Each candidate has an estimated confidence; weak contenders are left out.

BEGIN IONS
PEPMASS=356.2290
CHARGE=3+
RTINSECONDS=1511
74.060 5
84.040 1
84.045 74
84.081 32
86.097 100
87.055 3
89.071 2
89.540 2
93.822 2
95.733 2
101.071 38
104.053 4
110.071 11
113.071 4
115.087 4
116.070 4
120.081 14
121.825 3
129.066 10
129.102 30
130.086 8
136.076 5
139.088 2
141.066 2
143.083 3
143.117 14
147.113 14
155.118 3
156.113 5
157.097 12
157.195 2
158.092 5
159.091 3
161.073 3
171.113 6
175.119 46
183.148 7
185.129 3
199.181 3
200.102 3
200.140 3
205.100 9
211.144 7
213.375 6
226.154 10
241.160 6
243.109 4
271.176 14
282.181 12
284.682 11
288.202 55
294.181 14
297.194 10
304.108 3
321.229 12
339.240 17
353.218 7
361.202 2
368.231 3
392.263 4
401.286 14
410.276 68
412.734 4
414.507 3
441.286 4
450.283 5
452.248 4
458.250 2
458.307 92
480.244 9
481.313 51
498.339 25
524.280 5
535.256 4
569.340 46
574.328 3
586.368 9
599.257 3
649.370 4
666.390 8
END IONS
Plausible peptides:
#1 KPIAAQGILR 99%
Error: -0.6 ppm
Stretches of unproven order: K1-P2
Labelled peaks: 175.119 -> y1 | 288.202 -> y2 | 401.286 -> y3 | 458.307 -> y4 | 586.368 -> y5 | 226.154 -> b2 | 339.240 -> b3 | 410.276 -> b4 | 481.313 -> b5 | 241.160 -> b5++ | 666.390 -> b7 | 158.092 -> y1-NH3 | 271.176 -> y2-NH3 | 441.286 -> y4-NH3 | 569.340 -> y5-NH3 | 321.229 -> b3-H2O | 392.263 -> b4-H2O | 649.370 -> b7-NH3 | 115.087 -> internal AA-CO | 143.083 -> internal AA | 143.117 -> internal GI-CO | 171.113 -> internal GI | 183.148 -> internal PI-CO | 185.129 -> internal IA | 200.102 -> internal AQ | 211.144 -> internal PI | 282.181 -> internal PIA | 353.218 -> internal PIAA | 84.045 -> immonium Q-NH3 | 84.081 -> immonium K-NH3 | 86.097 -> immonium L/I | 101.071 -> immonium Q

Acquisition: Sample from Maribacter sp. MAR_2009_72. Sample details: strain: MAR_2009_72 (DSM 29384); material: cells; medium: HaHa_100V with 0.3 g/L casamino acids; treatment: galactose; dose: 2 g/L; time: harvest at OD600 0.25. For digestion, trypsin was used. For these measurements the instrument was Q Exactive HF and fragmentation was done by HCD.